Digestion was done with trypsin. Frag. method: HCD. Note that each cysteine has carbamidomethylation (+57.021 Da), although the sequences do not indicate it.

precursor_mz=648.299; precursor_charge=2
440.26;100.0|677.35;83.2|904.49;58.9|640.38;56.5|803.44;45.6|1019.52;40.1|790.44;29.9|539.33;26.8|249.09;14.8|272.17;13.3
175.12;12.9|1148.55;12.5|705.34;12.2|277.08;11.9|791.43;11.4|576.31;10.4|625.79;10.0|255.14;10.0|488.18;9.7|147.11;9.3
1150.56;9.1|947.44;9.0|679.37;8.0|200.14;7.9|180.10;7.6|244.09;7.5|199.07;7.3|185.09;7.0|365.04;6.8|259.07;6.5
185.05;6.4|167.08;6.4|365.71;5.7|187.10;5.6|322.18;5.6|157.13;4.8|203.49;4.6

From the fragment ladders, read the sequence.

Precursor m/z 648.299 at 2+ works out to 1294.583 Da neutral mass.

y series from the C-terminal end, starting value H2O + H+ (19.018):
y1 175.12: +156.10 = R
y2 272.17: +97.05 = P
y4 440.26: +168.09 = a mass that would fit A + P
y5 539.33: +99.07 = V
y6 640.38: +101.05 = T
y7 803.44: +163.06 = Y
y8 904.49: +101.05 = T
y9 1019.52: +115.03 = D
y10 1148.55: +129.03 = E
MH+ exceeds the last y ion by 147.04, corresponding to M(+15.99)

Partial sequence: M(ox)EDTYTV[gap 168.09]PR.

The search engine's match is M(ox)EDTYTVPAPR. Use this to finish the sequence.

Gap 168.09 -> PA (168.090)
The peptide's calculated mass is 1294.586 Da.

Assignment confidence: firm, 99%
Labelled peaks: 175.12 [y_1], 272.17 [y_2], 440.26 [y_4], 539.33 [y_5], 640.38 [y_6], 803.44 [y_7], 904.49 [y_8], 1019.52 [y_9], 1148.55 [y_10], 277.08 [b_2], 255.14 [y_2-NH3], 259.07 [b_2-H2O], 249.09 [a_2]